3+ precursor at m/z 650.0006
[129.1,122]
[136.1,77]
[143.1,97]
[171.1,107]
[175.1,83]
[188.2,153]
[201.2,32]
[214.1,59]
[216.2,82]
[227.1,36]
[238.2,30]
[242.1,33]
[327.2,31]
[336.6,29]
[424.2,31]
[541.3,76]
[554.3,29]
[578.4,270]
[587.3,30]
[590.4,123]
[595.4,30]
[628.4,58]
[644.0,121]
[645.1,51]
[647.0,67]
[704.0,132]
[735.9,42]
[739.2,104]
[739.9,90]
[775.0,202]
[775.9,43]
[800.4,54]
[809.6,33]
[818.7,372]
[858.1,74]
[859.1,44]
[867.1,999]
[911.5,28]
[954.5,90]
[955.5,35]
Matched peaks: 175.1 is y1 +R, 590.4 is y10²⁺, 647.0 is y11²⁺ +I, 704.0 is y12²⁺ +N, 739.2 is y13²⁺ +A, 775.0 is y14²⁺ +A, 818.7 is y15²⁺ +S, 867.1 is y16²⁺ +P, 578.4 is y16³⁺, 216.2 is b2 +NT, 541.3 is y4-H2O, 809.6 is y15-H2O²⁺, 858.1 is y16-H2O²⁺, 735.9 is b15-H2O²⁺, 188.2 is a2, 644.0 is precursor-H2O³⁺, 136.1 is imm. Y
Ranked matches:
1. NTPSAANISAYADIVRER [99%]
Modifications: none
Chemical formula: C82H134N26O29
Matched intensity: 72%
Observed mass: 1946.980 Da
Order not fixed by the main ion series: N1-T2, S9-E17

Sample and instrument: Proteins were digested with trypsin. Instrument and fragmentation method: Orbitrap Fusion, HCD. Expect fragment mass errors of up to 0.5 m/z.